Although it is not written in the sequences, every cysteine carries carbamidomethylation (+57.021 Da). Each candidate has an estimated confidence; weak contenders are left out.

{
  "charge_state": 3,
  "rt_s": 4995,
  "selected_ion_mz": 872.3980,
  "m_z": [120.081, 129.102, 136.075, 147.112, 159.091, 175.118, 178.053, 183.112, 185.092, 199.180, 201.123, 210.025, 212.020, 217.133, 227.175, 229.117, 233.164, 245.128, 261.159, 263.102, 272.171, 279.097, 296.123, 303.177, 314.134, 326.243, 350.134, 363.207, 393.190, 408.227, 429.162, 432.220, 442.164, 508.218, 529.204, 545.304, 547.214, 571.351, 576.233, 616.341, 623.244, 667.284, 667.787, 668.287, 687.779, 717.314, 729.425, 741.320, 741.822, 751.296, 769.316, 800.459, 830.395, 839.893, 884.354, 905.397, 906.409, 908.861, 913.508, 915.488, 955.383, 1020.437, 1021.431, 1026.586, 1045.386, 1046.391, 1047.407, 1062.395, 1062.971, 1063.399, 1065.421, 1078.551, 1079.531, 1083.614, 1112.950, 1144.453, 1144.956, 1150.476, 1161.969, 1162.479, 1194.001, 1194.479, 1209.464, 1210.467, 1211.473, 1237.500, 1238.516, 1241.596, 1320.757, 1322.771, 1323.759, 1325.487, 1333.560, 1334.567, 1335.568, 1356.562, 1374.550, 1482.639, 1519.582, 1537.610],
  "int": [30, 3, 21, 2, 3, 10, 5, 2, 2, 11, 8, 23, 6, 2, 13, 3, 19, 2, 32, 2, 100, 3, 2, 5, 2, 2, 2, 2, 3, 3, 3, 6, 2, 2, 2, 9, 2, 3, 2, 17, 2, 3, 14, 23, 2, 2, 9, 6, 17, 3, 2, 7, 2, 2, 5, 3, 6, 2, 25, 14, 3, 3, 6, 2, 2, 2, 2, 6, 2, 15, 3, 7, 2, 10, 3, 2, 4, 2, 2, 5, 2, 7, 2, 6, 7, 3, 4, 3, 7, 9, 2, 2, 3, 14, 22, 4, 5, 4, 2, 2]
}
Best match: EVFDPHGYDQADYYDALALEQR, confident
Calculated monoisotopic mass: 2614.1612 Da; Explained intensity: 24%; Source protein: SAP30-binding protein (AXG93_3810s1340, A0A176VDP9); Position in protein: 245-266; Taxon: Marchantia polymorpha
Ions assigned: 120.08 = Imm-F, 136.08 = Imm-Y, 175.12 = y1, 201.12 = a2, 229.12 = b2, 303.18 = y2, 350.13 = internal-ADY, 432.22 = y3, 545.30 = y4, 616.34 = y5, 687.78 = b12²⁺, 729.43 = y6, 769.32 = b13²⁺, 800.46 = y7, 915.49 = y8, 1062.97 = y18²⁺, 1078.55 = y9, 1241.60 = y10, 1356.56 = b12-H2O, 1374.55 = b12, 1537.61 = b13
Probably mixed in: ASWSDIGLPSGTPVTVR, charge 2, m/z 871.96; its peaks: 547.21 = b5, 571.35 = y5, 717.31 = b7, 913.51 = y9, 1026.59 = y10, 1083.61 = y11

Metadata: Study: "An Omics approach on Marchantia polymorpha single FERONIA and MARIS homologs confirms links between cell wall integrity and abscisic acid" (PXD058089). The sample originates from Marchantia polymorpha. Recorded for this sample: run type: fraction series; material: thallus with rhizoids; pooled conditions: Tak-1, Tak-2, Mpfer-1, Mpmri-1; extract: strong cation exchange fractionation; fraction: SCX fraction 7. Proteins were digested with trypsin. Acquisition: HCD on Q Exactive Plus.